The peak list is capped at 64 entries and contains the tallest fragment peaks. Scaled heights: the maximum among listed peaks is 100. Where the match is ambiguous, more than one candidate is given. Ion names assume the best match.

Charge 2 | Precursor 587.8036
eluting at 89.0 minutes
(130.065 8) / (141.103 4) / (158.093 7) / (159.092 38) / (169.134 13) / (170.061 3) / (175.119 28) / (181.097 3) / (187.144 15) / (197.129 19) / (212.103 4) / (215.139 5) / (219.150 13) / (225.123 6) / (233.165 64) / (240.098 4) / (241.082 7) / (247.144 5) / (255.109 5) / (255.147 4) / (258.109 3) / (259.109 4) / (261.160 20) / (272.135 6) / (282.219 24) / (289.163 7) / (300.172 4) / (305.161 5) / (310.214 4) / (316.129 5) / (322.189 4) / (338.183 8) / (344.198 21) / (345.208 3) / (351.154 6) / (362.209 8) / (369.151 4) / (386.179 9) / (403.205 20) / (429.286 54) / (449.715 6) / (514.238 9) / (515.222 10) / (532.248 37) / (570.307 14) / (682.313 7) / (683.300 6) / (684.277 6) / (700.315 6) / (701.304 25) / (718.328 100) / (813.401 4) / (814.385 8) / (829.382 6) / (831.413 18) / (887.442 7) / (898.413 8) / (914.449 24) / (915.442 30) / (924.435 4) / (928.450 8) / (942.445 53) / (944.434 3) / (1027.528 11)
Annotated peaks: y_1-NH3 (158.093); imm. W (159.092); int(IT(-h2o)-CO) (169.134); y_1 (175.119); int(IT(-h2o)) (197.129); a_2 (233.165); b_2 (261.160); y_2-NH3 (272.135); y_2 (289.163); int(LW) (300.172); int(IT(-h2o)L) (310.214); int(WE) (316.129); b_3 (344.198); y_5-NH3++ (351.154); y_3-NH3 (386.179); y_3 (403.205); y_4-H2O (514.238); y_4-NH3 (515.222); y_4 (532.248); y_5-H2O (700.315); y_5-NH3 (701.304); y_5 (718.328); y_6-H2O (813.401); y_6-NH3 (814.385); y_6 (831.413); y_7 (914.449); y_8 (1027.528)
Rank 1: FIT(-h2o)LWENNR (probable, 90%)
Modifications: dehydration on T3
Formula: C55H79N15O14
Monoisotopic mass: 1173.5931 Da
Error: -0.4 ppm
Backbone bonds with an ion: 8 of 8

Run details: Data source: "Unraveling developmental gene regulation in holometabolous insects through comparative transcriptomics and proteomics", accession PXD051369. Organism of origin: Bombyx mori. The protein sample was treated with trypsin for digestion. Spectra were recorded on Orbitrap Exploris 480 using HCD fragmentation.